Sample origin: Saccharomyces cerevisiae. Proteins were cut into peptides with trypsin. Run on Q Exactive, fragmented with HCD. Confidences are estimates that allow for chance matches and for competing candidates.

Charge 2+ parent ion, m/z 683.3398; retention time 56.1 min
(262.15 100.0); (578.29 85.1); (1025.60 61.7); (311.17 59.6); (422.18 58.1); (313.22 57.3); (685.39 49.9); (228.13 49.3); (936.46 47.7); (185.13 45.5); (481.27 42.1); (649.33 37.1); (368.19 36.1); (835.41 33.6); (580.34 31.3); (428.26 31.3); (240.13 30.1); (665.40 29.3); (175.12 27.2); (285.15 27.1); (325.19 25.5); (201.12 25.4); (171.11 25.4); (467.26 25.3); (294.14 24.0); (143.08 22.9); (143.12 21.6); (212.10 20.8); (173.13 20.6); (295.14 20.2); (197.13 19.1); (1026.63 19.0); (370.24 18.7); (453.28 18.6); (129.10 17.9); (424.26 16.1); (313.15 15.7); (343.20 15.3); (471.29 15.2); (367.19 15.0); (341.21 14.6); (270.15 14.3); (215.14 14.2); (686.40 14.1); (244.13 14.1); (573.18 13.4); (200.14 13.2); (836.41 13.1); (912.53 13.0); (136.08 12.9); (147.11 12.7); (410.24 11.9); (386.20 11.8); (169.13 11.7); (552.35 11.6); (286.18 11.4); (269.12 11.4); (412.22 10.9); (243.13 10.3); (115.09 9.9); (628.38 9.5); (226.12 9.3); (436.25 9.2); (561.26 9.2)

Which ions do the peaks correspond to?
a2 (115.09); y1-H2O (129.10); Y immonium (136.08); b2 (143.08); y1 (147.11); b3-H2O (226.12); b3 (244.13); int(PNG) (269.12); b4-H2O (313.15); y3 (367.19); b5-H2O (412.22); y5-NH3 (561.26); y5 (578.29); y6 (649.33); y7 (835.41); y8 (936.46)

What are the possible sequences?
- AATSVTWAPNGYK (confident, 99%)

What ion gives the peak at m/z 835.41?
At m/z 835.41 the ion is y7, which denotes the last 7 residues (WAPNGYK), charge 1+.